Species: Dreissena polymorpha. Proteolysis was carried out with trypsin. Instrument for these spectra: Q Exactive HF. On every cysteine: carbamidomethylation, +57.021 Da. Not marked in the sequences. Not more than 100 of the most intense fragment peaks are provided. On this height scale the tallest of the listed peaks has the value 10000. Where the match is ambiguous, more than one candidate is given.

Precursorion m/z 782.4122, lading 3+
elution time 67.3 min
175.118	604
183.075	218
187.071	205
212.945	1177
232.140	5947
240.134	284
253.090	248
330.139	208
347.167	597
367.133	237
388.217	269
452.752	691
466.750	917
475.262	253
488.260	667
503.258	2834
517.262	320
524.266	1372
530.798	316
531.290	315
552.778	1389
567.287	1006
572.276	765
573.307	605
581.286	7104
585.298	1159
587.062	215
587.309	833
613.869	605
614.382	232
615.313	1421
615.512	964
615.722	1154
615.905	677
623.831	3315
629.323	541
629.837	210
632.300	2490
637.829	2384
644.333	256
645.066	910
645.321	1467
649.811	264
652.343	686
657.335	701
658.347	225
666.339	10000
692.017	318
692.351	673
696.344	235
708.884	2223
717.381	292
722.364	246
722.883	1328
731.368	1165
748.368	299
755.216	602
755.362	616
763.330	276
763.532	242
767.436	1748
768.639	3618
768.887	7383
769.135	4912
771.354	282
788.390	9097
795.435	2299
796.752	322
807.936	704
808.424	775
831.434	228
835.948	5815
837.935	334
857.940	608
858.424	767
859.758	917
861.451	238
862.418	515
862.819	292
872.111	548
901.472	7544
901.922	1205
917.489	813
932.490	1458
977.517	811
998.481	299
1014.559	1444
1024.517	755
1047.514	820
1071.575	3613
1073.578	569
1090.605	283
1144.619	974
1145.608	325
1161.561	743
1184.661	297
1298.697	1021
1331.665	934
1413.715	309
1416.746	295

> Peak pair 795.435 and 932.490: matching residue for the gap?
Gap: 137.055 | Match: histidine (H) | Residue mass: 137.059

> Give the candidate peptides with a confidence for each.
ADLERPIHDGGLGILGVEGVDGR
Confidence: secure
Lower-ranked matches: none found

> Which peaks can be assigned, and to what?
175.118 y1 | 187.071 b2 | 232.140 y2 | 253.090 int(HD) | 330.139 y3-NH3 | 347.167 y3 | 367.133 int(HDGG) | 466.750 b8++ | 503.258 y5 | 524.266 b9++ | 552.778 b10++ | 567.287 b5-H2O | 572.276 b11-H2O++ | 581.286 b11++ | 585.298 b5 | 629.323 b12-NH3++ | 632.300 y6 | 637.829 b12++ | 657.335 b13-H2O++ | 666.339 b13++ | 722.883 b14++ | 731.368 y7 | 767.436 a7 | 771.354 y8-NH3 | 788.390 y8 | 795.435 b7 | 807.936 b16++ | 901.472 y9 | 932.490 b8 | 1014.559 y10 | 1047.514 b9 | 1071.575 y11 | 1161.561 b11 | 1184.661 y12 | 1298.697 y14 | 1331.665 b13 | 1413.715 y15

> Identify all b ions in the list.
b2, b5, b7, b8, b9, b10, b11, b12, b13, b14 and b16.

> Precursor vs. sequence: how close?
Calculated m/z 782.4118 implies an error of +0.5 ppm.